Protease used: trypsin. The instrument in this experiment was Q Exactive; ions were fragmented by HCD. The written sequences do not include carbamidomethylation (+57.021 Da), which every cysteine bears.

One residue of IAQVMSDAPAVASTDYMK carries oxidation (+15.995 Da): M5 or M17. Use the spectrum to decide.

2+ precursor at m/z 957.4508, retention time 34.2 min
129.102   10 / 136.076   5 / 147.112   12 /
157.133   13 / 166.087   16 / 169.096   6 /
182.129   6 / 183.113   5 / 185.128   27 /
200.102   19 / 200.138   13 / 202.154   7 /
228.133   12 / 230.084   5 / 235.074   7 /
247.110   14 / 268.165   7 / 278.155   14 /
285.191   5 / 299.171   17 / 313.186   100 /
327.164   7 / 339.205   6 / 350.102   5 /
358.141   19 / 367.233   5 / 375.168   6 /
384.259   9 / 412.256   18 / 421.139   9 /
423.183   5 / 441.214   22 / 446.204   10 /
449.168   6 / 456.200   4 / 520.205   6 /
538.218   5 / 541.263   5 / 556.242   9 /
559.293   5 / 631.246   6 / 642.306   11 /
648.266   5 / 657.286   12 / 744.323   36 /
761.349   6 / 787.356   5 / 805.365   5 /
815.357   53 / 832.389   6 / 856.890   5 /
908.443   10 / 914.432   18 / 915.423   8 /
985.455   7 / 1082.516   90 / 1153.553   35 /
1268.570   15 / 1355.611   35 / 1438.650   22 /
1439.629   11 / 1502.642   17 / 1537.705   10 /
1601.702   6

M5, not M17, is consistent with y6 at 744.323, y7 at 815.357 and y10 at 1082.516. The peptide is IAQVM[+15.9949]SDAPAVASTDYMK, with the modification on M5.

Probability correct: 99%
Peak labels: 147.11 y1, 278.16 y2, 441.21 y3, 556.24 y4, 657.29 y5, 744.32 y6, 815.36 y7, 914.43 y8, 985.46 y9, 1082.52 y10, 1153.55 y11, 1268.57 y12, 1355.61 y13, 1502.64 y14, 1601.70 y15, 185.13 b2, 313.19 b3, 412.26 b4, 559.29 b5, 761.35 b7, 832.39 b8, 129.10 y1-18, 1438.65 y14-64, 856.89 y16-17(2+), 157.13 a2, 285.19 a3, 384.26 a4, 169.10 int(AP), 200.10 int(AQ), 200.14 int(QV-28), 228.13 int(QV), 235.07 int(M[+15.9949]S), 247.11 int(VM[+15.9949]), 268.17 int(PAV), 299.17 int(AQV), 339.21 int(APAV), 350.10 int(M[+15.9949]SD), 375.17 int(QVM[+15.9949]), 421.14 int(M[+15.9949]SDA), 446.20 int(AQVM[+15.9949]), 449.17 int(VM[+15.9949]SD), 136.08 imm. Y